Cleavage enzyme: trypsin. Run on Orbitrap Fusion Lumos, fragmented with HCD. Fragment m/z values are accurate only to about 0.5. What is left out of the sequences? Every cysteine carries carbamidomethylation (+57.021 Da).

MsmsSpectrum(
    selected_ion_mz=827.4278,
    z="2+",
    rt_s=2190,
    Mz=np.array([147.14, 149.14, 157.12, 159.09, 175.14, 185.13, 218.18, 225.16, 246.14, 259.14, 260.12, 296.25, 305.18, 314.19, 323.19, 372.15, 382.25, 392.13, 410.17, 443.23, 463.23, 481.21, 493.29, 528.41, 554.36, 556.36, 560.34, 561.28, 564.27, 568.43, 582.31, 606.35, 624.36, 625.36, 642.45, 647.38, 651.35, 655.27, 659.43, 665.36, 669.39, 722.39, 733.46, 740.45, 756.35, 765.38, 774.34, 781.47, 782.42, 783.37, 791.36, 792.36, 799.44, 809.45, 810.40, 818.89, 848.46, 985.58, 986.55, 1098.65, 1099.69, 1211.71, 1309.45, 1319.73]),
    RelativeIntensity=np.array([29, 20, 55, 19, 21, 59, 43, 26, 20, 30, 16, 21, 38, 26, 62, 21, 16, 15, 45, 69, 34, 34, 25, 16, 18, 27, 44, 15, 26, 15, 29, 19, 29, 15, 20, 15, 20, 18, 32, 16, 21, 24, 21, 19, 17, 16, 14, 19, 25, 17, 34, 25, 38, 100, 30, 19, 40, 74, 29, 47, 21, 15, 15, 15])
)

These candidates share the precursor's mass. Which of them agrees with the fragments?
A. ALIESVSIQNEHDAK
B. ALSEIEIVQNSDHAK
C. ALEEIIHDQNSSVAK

C, peptide ALEEIIHDQNSSVAK. Matched b and y ions stand at 4 for A, 6 for B and 17 for C.

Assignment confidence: 0.99
Explained peaks: 147.14 y1 | 157.12 a2 | 185.13 b2 | 218.18 y2 | 296.25 b3-18 | 314.19 b3 | 443.23 b4 | 493.29 y9(2+) | 528.41 a5 | 556.36 b5 | 582.31 b10(2+) | 606.35 y11(2+) | 651.35 b6-18 | 669.39 b6 | 733.46 y7 | 848.46 y8 | 985.58 y9 | 986.55 y9 M+1 | 1098.65 y10 | 1099.69 y10 M+1 | 1211.71 y11 | 1319.73 b12-18